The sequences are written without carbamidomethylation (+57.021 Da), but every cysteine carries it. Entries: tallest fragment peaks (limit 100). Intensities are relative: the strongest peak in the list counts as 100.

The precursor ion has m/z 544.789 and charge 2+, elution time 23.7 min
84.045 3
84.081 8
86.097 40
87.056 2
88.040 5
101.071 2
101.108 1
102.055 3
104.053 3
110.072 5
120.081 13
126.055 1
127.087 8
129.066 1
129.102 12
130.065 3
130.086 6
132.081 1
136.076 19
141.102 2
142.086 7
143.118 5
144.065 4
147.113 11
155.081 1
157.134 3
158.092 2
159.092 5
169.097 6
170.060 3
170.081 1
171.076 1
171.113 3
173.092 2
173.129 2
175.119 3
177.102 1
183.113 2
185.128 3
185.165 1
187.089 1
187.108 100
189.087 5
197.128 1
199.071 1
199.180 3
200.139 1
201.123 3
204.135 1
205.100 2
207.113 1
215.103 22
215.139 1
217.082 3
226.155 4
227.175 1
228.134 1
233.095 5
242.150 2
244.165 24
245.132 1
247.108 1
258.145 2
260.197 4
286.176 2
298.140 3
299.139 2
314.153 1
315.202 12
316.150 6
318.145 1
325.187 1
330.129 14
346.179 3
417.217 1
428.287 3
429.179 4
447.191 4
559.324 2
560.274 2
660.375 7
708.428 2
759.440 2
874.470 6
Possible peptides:
1) DVDVTMIAPK (99%)
Modifications: none
Calculated monoisotopic mass: 1087.5583 Da
Share of listed intensity explained: 69%
Bonds covered: 8 of 9
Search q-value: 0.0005
Marked peaks:
84.081  imm(K-NH3)
86.097  imm(L/I)
88.040  a1
101.108  imm(K)
104.053  imm(M)
129.102  y1-H2O
130.086  y1-NH3
141.102  int AP-CO
147.113  y1
157.134  int IA-CO
169.097  int AP
173.129  int VT-CO
183.113  int VT-H2O
185.128  int IA
187.108  a2
201.123  int VT
205.100  int TM-CO
215.103  b2
226.155  y2-H2O
233.095  int TM
244.165  y2
245.132  int MI
298.140  int DVT-H2O
315.202  y3
316.150  int DVT
330.129  b3
346.179  int TMI
417.217  int TMIA
428.287  y4
447.191  int DVTM
559.324  y5
660.375  y6
759.440  y7
874.470  y8

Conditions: Digestion: trypsin. Tandem mass spectra were obtained on Q Exactive by means of HCD fragmentation.